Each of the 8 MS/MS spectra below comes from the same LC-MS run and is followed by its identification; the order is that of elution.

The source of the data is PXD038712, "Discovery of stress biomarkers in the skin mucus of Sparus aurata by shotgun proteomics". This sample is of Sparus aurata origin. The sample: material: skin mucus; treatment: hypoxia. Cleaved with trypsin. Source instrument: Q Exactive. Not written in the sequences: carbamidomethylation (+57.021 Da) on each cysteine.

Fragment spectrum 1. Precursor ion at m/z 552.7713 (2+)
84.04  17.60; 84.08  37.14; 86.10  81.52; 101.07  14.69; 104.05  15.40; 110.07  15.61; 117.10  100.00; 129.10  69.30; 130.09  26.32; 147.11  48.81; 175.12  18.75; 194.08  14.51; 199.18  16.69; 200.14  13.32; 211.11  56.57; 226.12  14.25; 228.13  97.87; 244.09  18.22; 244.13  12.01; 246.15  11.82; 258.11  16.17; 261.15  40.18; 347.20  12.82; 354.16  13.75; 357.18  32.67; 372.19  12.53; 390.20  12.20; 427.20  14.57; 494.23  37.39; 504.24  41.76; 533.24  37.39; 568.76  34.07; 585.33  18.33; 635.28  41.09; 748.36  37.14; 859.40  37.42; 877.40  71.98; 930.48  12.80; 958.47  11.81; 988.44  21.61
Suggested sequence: VQELMNENK
Estimated probability: 0.99
Other contenders: none
Fragment matches:
ion	m/z
immonium E-H2O	84.04
immonium K-NH3	84.08
immonium L/I	86.10
immonium Q	101.07
immonium M	104.05
y1-H2O	129.10
y1-NH3	130.09
y1	147.11
a2	200.14
b2-NH3	211.11
b2	228.13
int(NE)	244.09
y2-NH3	244.13
int(QE)	258.11
y2	261.15
b3	357.18
y3-H2O	372.19
y3	390.20
y8-H2O^2	494.23
y4	504.24
y5	635.28
y6	748.36
y7-H2O	859.40
y7	877.40
y8-NH3	988.44

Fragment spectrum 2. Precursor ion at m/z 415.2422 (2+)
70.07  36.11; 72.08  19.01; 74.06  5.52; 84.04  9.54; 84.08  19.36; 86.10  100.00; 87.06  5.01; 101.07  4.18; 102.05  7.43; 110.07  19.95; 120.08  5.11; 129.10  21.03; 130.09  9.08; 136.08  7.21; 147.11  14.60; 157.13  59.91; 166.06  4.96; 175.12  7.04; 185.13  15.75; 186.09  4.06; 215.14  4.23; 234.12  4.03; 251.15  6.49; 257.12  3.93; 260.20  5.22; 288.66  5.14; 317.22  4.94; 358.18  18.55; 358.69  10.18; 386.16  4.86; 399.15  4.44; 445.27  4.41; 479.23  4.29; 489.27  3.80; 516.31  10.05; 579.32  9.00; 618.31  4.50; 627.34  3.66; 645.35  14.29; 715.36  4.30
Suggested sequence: ALEAANIK
Estimated probability: 0.98
Other contenders: none
Fragment matches:
ion	m/z
immonium E-H2O	84.04
immonium K-NH3	84.08
immonium L/I	86.10
immonium N	87.06
immonium E	102.05
y1-H2O	129.10
y1-NH3	130.09
y1	147.11
a2	157.13
b2	185.13
int(AN)	186.09
int(AAN)	257.12
y2	260.20
int(EAAN)	386.16
y4	445.27
y5	516.31
y6-H2O	627.34
y6	645.35

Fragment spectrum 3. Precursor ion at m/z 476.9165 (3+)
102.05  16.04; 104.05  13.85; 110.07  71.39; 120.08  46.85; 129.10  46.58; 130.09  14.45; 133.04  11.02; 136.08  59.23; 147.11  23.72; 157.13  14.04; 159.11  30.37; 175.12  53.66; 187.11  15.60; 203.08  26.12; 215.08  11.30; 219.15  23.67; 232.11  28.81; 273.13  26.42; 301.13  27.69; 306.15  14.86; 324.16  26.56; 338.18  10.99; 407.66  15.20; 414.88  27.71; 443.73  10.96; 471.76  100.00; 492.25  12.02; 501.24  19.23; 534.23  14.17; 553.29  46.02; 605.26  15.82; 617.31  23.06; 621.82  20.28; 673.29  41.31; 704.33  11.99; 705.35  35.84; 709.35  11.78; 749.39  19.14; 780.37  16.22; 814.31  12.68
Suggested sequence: SVHYPGEAVGTRR
Estimated probability: 0.90
Other contenders: none
Fragment matches:
ion	m/z
immonium E	102.05
immonium H	110.07
immonium Y	136.08
a2	159.11
y1	175.12
b2	187.11
int(HY-CO)	273.13
int(HY)	301.13
b3-H2O	306.15
b3	324.16
y11^3	414.88
y9^2	471.76
y10^2	553.29
y11^2	621.82

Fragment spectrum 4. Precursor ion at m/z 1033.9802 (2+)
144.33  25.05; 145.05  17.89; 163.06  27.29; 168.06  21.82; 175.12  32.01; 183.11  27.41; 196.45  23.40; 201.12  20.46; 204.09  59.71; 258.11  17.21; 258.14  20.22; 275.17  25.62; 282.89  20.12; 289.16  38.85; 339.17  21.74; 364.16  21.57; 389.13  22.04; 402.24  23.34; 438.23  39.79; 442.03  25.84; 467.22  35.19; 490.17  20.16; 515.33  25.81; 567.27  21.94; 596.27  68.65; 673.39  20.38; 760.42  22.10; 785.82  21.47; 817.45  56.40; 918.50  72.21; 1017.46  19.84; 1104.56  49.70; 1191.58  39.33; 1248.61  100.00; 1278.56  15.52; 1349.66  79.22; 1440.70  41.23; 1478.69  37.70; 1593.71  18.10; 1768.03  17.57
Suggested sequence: VTEGSDETGSGETGSGTLLNR
Estimated probability: 0.99
Other contenders: none
Fragment matches:
ion	m/z
y1	175.12
b2-H2O	183.11
b2	201.12
y2	289.16
int(EGSD)	389.13
y3	402.24
y4	515.33
y6	673.39
y7	760.42
y8	817.45
y9	918.50
y11	1104.56
y12	1191.58
y13	1248.61
y14	1349.66
y15	1478.69
y16	1593.71

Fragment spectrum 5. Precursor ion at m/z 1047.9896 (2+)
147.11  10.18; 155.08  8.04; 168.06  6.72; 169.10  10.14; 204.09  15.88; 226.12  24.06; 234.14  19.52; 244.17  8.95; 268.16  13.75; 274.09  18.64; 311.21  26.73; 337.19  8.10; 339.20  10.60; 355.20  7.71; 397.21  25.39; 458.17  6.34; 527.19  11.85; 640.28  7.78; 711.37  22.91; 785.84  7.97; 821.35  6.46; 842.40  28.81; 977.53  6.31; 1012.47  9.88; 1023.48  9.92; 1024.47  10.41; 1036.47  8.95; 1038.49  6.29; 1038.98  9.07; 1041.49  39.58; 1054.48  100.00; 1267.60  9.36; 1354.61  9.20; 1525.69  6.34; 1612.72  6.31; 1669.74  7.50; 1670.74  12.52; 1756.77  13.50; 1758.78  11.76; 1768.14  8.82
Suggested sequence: APGLSGSGNSGGVPDMGGSIYSK
Estimated probability: 0.99
Other contenders: none
Fragment matches:
ion	m/z
y1	147.11
int(PG)	155.08
b2	169.10
b3	226.12
y2	234.14
int(PGL)	268.16
a4	311.21
b4	339.20
int(PGLS)	355.20
y3	397.21
int(PDMGG)	458.17
y7	711.37
y8	842.40
y22^2	1012.47
b13-H2O	1023.48
b13-NH3	1024.47
y10-H2O	1036.47
p-H2O^2	1038.98
b13	1041.49
y10	1054.48
y13	1267.60
y14	1354.61
y16	1525.69
y17	1612.72
y18	1669.74
y18+i	1670.74
y19	1756.77

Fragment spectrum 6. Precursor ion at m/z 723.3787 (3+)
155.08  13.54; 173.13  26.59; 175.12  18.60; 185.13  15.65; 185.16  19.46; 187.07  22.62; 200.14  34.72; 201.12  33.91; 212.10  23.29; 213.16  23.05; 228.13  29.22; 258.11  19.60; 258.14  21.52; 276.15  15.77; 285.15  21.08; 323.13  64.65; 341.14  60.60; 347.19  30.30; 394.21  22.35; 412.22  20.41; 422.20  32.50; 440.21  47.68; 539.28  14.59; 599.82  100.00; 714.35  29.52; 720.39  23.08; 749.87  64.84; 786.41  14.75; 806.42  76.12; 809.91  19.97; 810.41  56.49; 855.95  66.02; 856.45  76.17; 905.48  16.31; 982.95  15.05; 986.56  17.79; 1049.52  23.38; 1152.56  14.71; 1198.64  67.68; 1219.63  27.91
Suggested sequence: EGATVVLANDPDADRLAIAEK
Estimated probability: 0.99
Other contenders: none
Fragment matches:
ion	m/z
int(TV-CO)	173.13
int(LA)	185.13
int(VL-CO)	185.16
b2	187.07
int(TV)	201.12
int(VL)	213.16
b3	258.11
y2-H2O	258.14
y2	276.15
b4-H2O	341.14
y3	347.19
b5-H2O	440.21
b6-H2O	539.28
y11^2	599.82
y13^2	714.35
y14^2	749.87
y15^2	806.42
y16^2	855.95
y16^2+i	856.45
y17^2	905.48
y9	986.56
b11-H2O	1049.52
y11	1198.64

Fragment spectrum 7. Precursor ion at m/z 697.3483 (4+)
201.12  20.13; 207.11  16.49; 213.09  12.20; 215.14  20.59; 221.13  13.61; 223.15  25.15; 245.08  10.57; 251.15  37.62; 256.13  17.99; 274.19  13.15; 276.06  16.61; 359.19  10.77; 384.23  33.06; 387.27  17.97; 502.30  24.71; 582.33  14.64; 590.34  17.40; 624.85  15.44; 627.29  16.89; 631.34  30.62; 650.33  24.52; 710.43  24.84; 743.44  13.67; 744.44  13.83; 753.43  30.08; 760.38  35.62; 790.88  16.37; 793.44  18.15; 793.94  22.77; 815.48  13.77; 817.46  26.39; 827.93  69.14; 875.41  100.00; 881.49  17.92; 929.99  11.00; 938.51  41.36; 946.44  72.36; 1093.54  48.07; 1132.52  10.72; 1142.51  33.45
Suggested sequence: RVQPTKPTTAVSLCDWADEEDIVR
Estimated probability: 0.99
Other contenders: none
Fragment matches:
ion	m/z
int(SL)	201.12
int(DE)	245.08
y2	274.19
int(CD)	276.06
int(TAVS)	359.19
b3	384.23
y3	387.27
y4	502.30
b5	582.33
b11^2	590.34
b12-H2O^2	624.85
y5	631.34
b6	710.43
y6	760.38
b15^2	827.93
y7	875.41
y8	946.44
y9	1132.52

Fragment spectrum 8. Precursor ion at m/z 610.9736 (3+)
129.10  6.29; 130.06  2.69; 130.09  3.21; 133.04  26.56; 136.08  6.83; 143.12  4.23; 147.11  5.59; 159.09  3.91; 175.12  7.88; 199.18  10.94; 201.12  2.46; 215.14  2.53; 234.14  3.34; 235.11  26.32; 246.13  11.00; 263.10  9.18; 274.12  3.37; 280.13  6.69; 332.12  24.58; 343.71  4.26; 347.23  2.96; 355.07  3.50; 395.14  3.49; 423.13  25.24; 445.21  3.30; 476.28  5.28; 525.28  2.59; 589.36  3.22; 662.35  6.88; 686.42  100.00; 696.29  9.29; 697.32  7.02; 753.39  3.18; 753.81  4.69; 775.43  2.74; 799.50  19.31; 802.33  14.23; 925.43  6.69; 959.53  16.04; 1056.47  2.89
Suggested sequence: GDARPAEIDMIWELSK
Estimated probability: 0.90
Other contenders: none
Fragment matches:
ion	m/z
y1-H2O	129.10
y1-NH3	130.09
y1	147.11
immonium W	159.09
y2	234.14
y3	347.23
y5	662.35
b7	697.32
y6	775.43
b9	925.43
b10	1056.47